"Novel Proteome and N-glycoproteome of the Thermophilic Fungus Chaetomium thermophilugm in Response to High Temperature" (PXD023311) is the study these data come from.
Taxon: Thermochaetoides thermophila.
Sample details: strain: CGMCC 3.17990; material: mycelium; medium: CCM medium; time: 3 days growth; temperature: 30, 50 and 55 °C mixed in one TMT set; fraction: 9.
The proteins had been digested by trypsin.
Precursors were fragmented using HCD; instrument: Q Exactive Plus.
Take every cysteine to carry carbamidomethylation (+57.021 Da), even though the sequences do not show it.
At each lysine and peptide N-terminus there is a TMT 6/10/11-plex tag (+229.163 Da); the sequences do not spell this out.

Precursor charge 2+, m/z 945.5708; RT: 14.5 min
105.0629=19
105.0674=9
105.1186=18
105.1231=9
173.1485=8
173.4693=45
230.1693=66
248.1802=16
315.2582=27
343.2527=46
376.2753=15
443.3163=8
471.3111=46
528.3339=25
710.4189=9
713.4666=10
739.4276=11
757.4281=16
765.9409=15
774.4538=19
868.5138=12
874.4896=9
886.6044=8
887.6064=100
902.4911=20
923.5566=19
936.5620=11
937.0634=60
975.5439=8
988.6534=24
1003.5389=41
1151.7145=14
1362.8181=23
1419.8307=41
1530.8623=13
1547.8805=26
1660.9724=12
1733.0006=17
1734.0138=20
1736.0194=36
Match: IQGPNYTPGKK
How sure: near certain
Not ruled out: none
Modified residues: only the fixed ones | Bond coverage: 7 of 10 | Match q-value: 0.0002 | Neutral mass: 1889.127 Da
Annotation: 887.6064 (y4), 230.1693 (whole tag), 937.0634 (p-NH3++), 471.3111 (b2), 343.2527 (b1), 1419.8307 (y9), 1003.5389 (b7), 315.2582 (a1), 1547.8805 (y10), 528.3339 (b3), 988.6534 (y5), 1362.8181 (y8), 902.4911 (b6), 774.4538 (y10++), 376.2753 (y1), 765.9409 (y10-NH3++), 1151.7145 (y6), 1530.8623 (y10-NH3), 936.5620 (p-H2O++), 739.4276 (b5), 710.4189 (y9++), 443.3163 (a2), 975.5439 (a7)